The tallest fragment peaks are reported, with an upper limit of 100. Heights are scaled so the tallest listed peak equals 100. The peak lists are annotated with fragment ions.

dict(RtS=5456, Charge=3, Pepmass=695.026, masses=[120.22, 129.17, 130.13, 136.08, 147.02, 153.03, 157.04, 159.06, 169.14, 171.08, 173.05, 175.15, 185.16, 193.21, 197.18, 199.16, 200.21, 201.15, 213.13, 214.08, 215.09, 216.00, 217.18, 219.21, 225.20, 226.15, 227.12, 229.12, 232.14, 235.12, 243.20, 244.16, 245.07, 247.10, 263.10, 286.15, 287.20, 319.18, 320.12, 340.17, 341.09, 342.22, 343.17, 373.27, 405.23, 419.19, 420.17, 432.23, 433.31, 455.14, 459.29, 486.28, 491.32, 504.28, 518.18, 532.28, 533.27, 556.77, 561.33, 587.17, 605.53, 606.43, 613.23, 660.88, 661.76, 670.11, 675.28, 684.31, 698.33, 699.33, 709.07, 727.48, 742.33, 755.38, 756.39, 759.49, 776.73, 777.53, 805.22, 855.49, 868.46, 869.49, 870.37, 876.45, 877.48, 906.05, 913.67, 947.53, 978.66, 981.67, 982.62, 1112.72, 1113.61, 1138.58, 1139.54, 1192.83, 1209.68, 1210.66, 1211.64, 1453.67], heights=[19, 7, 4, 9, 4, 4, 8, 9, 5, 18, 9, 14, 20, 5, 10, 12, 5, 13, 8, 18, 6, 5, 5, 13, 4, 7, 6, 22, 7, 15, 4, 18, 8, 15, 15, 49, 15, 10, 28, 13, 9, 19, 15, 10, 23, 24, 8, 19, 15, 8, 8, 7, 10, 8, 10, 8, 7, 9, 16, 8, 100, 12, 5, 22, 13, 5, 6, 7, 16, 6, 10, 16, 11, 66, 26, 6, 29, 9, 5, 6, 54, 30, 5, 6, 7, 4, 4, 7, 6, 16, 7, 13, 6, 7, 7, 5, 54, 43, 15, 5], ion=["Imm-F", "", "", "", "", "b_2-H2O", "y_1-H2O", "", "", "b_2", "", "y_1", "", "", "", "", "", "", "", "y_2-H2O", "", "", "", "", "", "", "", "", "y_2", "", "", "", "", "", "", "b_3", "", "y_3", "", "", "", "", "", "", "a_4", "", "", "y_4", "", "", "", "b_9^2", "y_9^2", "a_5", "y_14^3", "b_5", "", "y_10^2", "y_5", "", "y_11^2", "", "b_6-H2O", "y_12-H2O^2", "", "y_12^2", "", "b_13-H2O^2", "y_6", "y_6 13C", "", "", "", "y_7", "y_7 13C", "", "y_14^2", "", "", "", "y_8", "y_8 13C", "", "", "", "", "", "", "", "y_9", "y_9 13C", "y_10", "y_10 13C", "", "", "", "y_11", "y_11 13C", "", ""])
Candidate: IGDFVVNEPMILGHELSGR
Posterior probability: 99%
PTMs: none
Formula: C92H147N25O28S
Calculated monoisotopic mass: 2082.0568 Da
Explained intensity: 55%
Bonds covered: 15 of 18

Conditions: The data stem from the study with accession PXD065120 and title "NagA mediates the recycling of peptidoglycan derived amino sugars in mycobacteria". The specimen is from Mycolicibacterium smegmatis. Protease: trypsin. Acquired on Orbitrap Fusion. The fragment scans are low resolution (about ±0.5 m/z).